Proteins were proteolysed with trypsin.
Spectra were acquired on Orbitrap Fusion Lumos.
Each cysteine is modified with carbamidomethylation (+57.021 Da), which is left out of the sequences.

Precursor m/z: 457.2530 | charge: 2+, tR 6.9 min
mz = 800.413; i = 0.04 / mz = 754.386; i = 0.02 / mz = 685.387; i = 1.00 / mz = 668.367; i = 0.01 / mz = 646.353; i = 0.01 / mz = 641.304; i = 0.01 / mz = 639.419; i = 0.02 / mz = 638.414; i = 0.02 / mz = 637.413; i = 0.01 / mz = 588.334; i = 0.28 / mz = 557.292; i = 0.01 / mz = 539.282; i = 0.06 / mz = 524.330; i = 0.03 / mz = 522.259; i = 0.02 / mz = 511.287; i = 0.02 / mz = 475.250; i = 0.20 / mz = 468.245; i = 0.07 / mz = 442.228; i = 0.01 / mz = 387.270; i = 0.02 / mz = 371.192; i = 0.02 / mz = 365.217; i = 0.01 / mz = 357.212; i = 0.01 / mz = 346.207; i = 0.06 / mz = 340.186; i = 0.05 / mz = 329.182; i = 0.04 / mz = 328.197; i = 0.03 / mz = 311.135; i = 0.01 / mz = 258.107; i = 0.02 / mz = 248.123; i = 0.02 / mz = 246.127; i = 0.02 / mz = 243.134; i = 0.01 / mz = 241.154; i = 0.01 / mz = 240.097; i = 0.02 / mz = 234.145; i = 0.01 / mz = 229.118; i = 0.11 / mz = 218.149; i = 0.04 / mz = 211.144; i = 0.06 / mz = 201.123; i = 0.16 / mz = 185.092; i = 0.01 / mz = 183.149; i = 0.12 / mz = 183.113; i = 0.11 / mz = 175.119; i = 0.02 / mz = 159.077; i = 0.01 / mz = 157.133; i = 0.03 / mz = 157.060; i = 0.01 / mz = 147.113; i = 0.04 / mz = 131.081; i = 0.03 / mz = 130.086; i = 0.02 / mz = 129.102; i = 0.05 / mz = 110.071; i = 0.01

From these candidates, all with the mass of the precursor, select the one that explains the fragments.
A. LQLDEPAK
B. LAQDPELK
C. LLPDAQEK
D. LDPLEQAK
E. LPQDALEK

Answer: D

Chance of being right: 99%
Peak assignments: 129.10 -> y1-H2O | 130.09 -> y1-NH3 | 147.11 -> y1 | 183.15 -> internal-PL-CO | 201.12 -> a2 | 211.14 -> internal-PL | 218.15 -> y2 | 229.12 -> b2 | 240.10 -> internal-EQ-H2O | 243.13 -> internal-LE | 258.11 -> internal-EQ | 328.20 -> y3-H2O | 329.18 -> y3-NH3 | 340.19 -> internal-PLE | 346.21 -> y3 | 371.19 -> internal-LEQ | 442.23 -> internal-LEQA | 468.25 -> internal-PLEQ | 475.25 -> y4 | 539.28 -> internal-PLEQA | 588.33 -> y5 | 685.39 -> y6 | 800.41 -> y7